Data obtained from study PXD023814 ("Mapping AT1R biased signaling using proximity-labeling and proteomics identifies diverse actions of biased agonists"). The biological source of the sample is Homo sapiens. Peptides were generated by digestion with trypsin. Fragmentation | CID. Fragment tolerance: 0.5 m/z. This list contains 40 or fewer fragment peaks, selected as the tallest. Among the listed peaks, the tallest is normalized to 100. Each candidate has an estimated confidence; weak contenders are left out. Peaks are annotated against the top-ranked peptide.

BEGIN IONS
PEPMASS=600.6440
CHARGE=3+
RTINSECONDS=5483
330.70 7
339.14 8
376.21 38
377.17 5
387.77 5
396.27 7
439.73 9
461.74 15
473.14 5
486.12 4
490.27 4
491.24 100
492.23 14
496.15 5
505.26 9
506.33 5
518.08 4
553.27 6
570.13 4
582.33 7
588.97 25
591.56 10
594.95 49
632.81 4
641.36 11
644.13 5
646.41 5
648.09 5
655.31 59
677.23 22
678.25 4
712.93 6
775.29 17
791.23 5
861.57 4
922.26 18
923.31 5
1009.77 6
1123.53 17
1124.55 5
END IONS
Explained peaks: 376.21 y1 +K[TMT6plex], 491.24 y2 +D, 677.23 y3 +W, 339.14 y3²⁺, 791.23 y4 +N, 396.27 y4²⁺, 439.73 y5²⁺ +S, 644.13 b3 +[TMT6plex]-WLD, 775.29 b4 +M, 922.26 b5 +F, 461.74 b5²⁺, 505.26 b6²⁺ +S, 1123.53 b7 +N, 655.31 b8²⁺ +W, 712.93 b9²⁺ +D, 473.14 y2-H2O, 496.15 b6-H2O²⁺, 553.27 b7-H2O²⁺, 646.41 b8-H2O²⁺, 594.95 parent-H2O³⁺, 377.17 y1 isotope, 492.23 y2 isotope, 678.25 y3 isotope, 923.31 b5 isotope, 1124.55 b7 isotope
Putative peptide: [TMT6plex]-WLDMFSNWDK[TMT6plex]
ID confidence: confident, 99%
PTMs: a TMT 6/10/11-plex tag on the N-terminus and a TMT 6/10/11-plex tag on K10
Elemental formula: C79[13C]8H124N16[15N]2O21S
Monoisotopic mass: 1798.9118 Da
Error: -0.9 ppm
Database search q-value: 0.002
Protein: TBC1 domain family member 10B (TBC1D10B, Q4KMP7)
Taxon: Homo sapiens
Residues the ladder does not order: W1-D3